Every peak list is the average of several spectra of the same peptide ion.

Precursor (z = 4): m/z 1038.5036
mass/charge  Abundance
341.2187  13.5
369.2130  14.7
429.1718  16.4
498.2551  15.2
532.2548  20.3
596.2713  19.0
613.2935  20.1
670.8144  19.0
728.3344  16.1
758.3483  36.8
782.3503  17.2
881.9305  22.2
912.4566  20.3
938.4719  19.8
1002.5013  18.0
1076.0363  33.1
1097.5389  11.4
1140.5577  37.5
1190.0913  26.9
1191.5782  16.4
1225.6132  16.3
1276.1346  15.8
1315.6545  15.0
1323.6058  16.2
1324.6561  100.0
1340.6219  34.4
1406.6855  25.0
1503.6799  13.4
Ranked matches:
1) LGGNGDVWLNANEYPTAVEFQLTQQTLNRYPEC[Carbamidomethyl]QPK (prob. 90%)
Molecular formula: C183H276N50O59S
Calculated monoisotopic mass: 4149.9854 Da
Protein match: Histidinol-phosphate aminotransferase (hisC, P06986)
Protein positions: 26-61
Marked peaks:
y4 532.25
y6 758.35
y14^2 881.93
y15^2 938.47
y16^2 1002.50
y17^2 1076.04
y18^2 1140.56
y19^2 1190.09
y20^2 1225.61
y21^2 1276.13
y22^2 1324.66
b7 613.29
b9 912.46
b11 1097.54
b13 1340.62
b14 1503.68
y22-H2O^2 1315.65
b8-NH3 782.35
b13-NH3 1323.61
int(PTAV) 369.21
int(NANE) 429.17
int(PTAVE) 498.26

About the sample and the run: The sample originates from Escherichia coli. Note that fragmentation was by HCD.